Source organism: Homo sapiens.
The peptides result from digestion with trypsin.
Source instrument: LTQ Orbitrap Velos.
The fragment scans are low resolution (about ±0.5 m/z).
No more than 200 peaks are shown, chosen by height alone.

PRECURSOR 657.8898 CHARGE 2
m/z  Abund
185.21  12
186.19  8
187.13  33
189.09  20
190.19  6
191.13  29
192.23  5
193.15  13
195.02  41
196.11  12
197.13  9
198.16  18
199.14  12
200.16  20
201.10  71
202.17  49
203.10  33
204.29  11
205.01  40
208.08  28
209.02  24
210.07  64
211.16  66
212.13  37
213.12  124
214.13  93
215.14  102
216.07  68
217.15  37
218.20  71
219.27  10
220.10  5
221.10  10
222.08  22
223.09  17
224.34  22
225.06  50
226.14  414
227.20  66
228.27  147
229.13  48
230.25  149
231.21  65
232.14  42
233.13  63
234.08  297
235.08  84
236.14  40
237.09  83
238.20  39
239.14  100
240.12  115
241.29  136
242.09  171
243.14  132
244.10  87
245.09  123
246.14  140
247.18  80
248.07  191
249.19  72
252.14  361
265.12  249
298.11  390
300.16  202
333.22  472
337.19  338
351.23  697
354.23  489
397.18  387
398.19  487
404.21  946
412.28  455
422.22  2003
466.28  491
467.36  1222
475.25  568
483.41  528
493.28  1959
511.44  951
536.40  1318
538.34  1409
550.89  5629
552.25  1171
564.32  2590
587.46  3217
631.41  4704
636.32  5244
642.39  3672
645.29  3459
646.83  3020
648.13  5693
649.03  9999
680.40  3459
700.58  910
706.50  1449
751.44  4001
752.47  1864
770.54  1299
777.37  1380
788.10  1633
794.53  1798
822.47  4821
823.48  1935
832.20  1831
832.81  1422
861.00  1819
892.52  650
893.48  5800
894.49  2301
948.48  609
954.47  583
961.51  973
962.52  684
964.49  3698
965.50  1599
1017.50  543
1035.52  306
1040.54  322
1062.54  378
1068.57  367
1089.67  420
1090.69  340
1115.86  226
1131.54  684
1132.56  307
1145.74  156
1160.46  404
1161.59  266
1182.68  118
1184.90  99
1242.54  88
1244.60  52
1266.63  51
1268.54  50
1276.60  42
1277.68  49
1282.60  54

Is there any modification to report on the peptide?
Yes, the peptide carries a heavy SILAC label on K3 and a heavy SILAC label on K14.

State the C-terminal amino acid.
Lysine (K).

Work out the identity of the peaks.
226.14: y(2) | 354.23: y(3) | 467.36: y(4) | 538.34: y(5) | 680.40: y(7) | 751.44: y(8) | 822.47: y(9) | 893.48: y(10) | 964.49: y(11) | 550.89: y(12)²⁺ | 351.23: b(3) | 422.22: b(4) | 493.28: b(5) | 564.32: b(6) | 706.50: b(8) | 777.37: b(9) | 961.51: b(11) | 1089.67: b(12) | 337.19: y(3)-NH3 | 333.22: b(3)-H2O | 404.21: b(4)-H2O | 475.25: b(5)-H2O | 536.40: a(6) or b(12)-H2O²⁺ | 649.03: precursor-H2O²⁺ | 752.47: y(8) iso1 | 823.48: y(9) iso1 | 894.49: y(10) iso1 | 962.52: b(11) iso1 | 965.50: y(11) iso1 | 1090.69: b(12) iso1

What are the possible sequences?
* VDK[+8.0142]AAAAAAALQAK[+8.0142], very strong

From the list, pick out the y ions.
y2, y3, y4, y5, y7, y8, y9, y10, y11 and y12.

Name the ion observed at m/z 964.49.
For m/z 964.49, the assignment is y(11): the last 11 residues (AAAAAAALQAK), charge 1+.

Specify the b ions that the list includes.
b3, b4, b5, b6, b8, b9, b11 and b12.